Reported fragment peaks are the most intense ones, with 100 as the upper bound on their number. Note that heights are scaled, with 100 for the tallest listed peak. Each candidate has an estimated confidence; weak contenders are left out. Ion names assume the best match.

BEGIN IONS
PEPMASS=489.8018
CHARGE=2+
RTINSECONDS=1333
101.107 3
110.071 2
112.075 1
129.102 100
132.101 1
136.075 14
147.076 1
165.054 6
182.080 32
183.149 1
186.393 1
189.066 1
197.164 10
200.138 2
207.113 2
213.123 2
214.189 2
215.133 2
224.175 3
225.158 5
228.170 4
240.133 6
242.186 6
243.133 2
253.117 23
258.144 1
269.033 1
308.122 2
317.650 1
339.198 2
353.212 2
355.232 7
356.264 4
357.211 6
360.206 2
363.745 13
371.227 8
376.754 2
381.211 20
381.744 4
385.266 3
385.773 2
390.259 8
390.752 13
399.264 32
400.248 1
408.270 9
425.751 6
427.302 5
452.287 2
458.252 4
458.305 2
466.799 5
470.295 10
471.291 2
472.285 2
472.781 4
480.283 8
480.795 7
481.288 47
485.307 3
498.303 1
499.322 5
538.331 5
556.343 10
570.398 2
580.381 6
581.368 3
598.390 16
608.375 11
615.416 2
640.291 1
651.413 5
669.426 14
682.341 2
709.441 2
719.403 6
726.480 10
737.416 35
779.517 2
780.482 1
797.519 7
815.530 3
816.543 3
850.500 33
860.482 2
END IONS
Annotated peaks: y1 +Y 182.080; y2 +A 253.117; y3 +K 381.211; y4 +V 480.283; y5 +K 608.375; y6 +E 737.416; y7 +L 850.500; y7^2+ 425.751; b2 +KL 242.186; b3 +E 371.227; b4 +K 499.322; b5 +V 598.390; b6 +K 726.480; b6^2+ 363.745; b7 +A 797.519; b7^2+ 399.264; y6-18 719.403; y6-18^2+ 360.206; b2-18 224.175; b2-17 225.158; b3-18 353.212; b5-18 580.381; b5-17 581.368; b6-17^2+ 355.232; b7-18 779.517; b7-18^2+ 390.259; b7-17^2+ 390.752; a1 101.107; a2 214.189; a5 570.398; p-18^2+ 480.795; p-17^2+ 481.288; int(KA) 200.138; int(KV) 228.170; int(EK-18) 240.133; int(LE) 243.133; int(EK) 258.144; int(EKV-18) 339.198; int(KVK) 356.264; int(EKV) 357.211; int(KVKA) 427.302; int(LEKV) 470.295; int(EKVK) 485.307; imm. Y 136.075
Ranked matches: {"KLEKVKAY": 0.99}
Modifications: none
Theoretical neutral mass: 977.5910 Da
Precursor mass error: -2.0 ppm
Share of listed intensity explained: 66%
Protein: 14-3-3 protein eta (YWHAH, Q04917)
Residues: 78-85
Observed mass: 977.589 Da

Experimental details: Organism of origin: Homo sapiens. Precursors were fragmented using HCD.